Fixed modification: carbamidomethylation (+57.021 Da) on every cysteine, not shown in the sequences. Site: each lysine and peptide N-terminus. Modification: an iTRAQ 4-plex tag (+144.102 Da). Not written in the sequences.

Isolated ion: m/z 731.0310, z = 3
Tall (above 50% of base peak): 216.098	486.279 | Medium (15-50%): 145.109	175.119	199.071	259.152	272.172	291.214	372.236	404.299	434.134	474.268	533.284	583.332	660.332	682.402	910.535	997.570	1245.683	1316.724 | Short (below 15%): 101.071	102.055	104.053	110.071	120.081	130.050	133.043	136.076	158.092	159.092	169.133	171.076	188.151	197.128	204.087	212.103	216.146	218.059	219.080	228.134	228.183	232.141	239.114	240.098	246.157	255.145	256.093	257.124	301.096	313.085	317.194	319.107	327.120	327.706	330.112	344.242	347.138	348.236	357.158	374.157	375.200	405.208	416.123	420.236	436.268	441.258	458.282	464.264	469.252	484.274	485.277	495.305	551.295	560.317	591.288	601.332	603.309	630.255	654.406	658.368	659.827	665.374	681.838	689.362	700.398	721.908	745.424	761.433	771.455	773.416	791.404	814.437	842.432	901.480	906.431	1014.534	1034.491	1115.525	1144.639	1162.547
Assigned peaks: immonium Q (101.071); immonium E (102.055); whole tag (145.109); y1-NH3 (158.092); immonium W (159.092); y1 (175.119); b1 (246.157); b2 (375.200); y3 (405.208); b3 (474.268); y4 (591.288); b4 (603.309); b5 (660.332); a6 (745.424); b6 (773.416); y6 (791.404); b7 (901.480); y7 (906.431); y8 (1034.491); y9 (1162.547)
Proposed sequence: TEVEGLQQQQDSLWTER
Posterior probability: 0.99
Other possibilities: none close
Mods: only the fixed ones; Formula: C90[13C]3H147N26[15N]O34; Calculated mass: 2190.0675 Da; Cleavages seen: 14 of 16; Protein match: Golgin subfamily A member 4 (Golga4, Q91VW5); Precursor neutral mass: 2190.071 Da

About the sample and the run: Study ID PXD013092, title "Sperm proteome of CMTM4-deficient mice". The sample under study is from Mus musculus. Recorded for this sample: material: sperm; itraq mix: Cmtm4 knockout and wild type. Enzymatic digestion was performed using trypsin. Source instrument: Q Exactive.